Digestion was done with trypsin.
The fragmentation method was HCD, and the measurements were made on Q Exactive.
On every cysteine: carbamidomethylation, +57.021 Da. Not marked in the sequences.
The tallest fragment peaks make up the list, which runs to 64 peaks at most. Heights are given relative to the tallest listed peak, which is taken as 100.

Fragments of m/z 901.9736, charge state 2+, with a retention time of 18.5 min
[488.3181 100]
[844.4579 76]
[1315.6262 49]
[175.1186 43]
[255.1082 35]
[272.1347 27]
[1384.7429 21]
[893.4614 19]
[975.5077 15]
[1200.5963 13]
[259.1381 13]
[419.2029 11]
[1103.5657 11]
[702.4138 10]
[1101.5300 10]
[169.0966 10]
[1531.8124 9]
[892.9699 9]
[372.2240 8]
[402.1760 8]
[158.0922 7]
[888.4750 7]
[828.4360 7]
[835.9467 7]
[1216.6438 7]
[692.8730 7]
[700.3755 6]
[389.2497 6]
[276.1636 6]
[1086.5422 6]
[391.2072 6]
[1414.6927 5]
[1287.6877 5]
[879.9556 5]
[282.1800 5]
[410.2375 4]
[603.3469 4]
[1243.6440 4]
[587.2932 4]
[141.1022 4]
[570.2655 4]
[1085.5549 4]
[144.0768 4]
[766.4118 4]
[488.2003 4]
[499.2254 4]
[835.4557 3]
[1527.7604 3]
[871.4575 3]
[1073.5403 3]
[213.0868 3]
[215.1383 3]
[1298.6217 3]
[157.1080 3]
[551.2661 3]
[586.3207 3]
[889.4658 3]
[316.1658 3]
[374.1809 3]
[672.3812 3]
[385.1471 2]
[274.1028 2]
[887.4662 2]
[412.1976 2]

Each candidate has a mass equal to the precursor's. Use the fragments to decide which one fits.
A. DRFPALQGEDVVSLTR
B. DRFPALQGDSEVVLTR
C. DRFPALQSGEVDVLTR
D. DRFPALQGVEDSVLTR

C - DRFPALQSGEVDVLTR.

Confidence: 0.99
Fragment annotation: 488.3181 (y4), 844.4579 (y15^2+), 1315.6262 (b12), 175.1186 (y1), 255.1082 (b2-NH3), 272.1347 (b2), 1384.7429 (y13), 893.4614 (precursor-NH3^2+), 975.5077 (y9), 1200.5963 (b11), 259.1381 (y2-NH3), 419.2029 (b3), 1103.5657 (y10), 702.4138 (y6), 1101.5300 (b10), 169.0966 (PA internal), 1531.8124 (y14), 892.9699 (precursor-H2O^2+), 372.2240 (y3-NH3), 402.1760 (b3-NH3), 158.0922 (y1-NH3), 888.4750 (y8), 828.4360 (b7), 835.9467 (y15-NH3^2+), 1216.6438 (y11), 692.8730 (y13^2+), 700.3755 (b6), 389.2497 (y3), 276.1636 (y2), 1086.5422 (y10-NH3), 391.2072 (a3), 1414.6927 (b13), 1287.6877 (y12), 282.1800 (PAL internal), 410.2375 (PALQ internal), 603.3469 (y5), 587.2932 (b5), 141.1022 (PA-CO internal), 570.2655 (b5-NH3), 1085.5549 (y10-H2O), 766.4118 (y14^2+), 499.2254 (b4-NH3), 835.4557 (y15-H2O^2+), 871.4575 (y8-NH3), 1073.5403 (a10), 215.1383 (LT internal), 157.1080 (y1-H2O), 551.2661 (b10^2+), 586.3207 (y5-NH3), 316.1658 (FPA internal), 672.3812 (a6), 274.1028 (SGE internal)